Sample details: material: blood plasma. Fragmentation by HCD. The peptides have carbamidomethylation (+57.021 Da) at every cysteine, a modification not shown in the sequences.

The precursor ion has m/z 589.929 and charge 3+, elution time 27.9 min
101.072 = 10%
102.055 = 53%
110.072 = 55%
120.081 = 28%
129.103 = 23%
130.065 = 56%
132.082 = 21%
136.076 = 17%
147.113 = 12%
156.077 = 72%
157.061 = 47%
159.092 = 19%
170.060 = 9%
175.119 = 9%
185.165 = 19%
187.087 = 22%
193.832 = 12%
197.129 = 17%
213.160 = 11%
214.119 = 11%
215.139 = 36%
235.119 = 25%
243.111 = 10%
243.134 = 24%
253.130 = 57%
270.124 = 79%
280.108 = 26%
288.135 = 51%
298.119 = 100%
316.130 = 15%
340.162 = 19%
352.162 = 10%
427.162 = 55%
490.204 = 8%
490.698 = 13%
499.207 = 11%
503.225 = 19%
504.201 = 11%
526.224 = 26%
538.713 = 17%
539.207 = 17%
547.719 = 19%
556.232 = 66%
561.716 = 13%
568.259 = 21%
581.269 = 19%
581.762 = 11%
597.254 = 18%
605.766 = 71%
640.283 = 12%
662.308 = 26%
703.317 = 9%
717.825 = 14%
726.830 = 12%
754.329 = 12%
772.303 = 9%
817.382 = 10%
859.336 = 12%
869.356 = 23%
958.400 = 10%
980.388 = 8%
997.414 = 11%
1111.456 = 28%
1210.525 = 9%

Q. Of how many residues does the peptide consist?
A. Residues: 14.

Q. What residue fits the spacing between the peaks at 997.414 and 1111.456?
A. The match is asparagine (N): gap 114.042, residue mass 114.043.

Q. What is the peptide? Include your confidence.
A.
- EWEIVNQDNHYSPH, high

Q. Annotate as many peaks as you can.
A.
101.07 → imm Q
102.06 → a1
110.07 → imm H
136.08 → imm Y
156.08 → y1
159.09 → imm W
185.17 → int. IV-CO
213.16 → int. IV
214.12 → int. VN
215.14 → int. EI-CO
235.12 → y2-H2O
243.11 → y4-H2O^2
243.13 → int. EI
253.13 → y2
288.14 → a2
298.12 → b2-H2O
316.13 → b2
340.16 → y3
427.16 → b3-H2O
490.20 → y8-H2O^2
490.70 → y8-NH3^2
499.21 → y8^2
503.23 → y4
547.72 → y9-NH3^2
556.23 → y9^2
597.25 → y10-NH3^2
605.77 → y10^2
640.28 → y5
662.31 → y11^2
717.83 → y12-H2O^2
726.83 → y12^2
754.33 → y6
869.36 → y7
980.39 → y8-NH3
997.41 → y8
1111.46 → y9
1210.53 → y10

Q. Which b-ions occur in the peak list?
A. b2.

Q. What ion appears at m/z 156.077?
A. At m/z 156.077: y1, corresponding to the last residue (H), charge 1+.

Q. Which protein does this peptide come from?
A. Dopamine beta-hydroxylase (DBH, P09172), residues 430 to 443.

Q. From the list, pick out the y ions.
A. y1, y2, y3, y4, y5, y6, y7, y8, y9, y10, y11 and y12.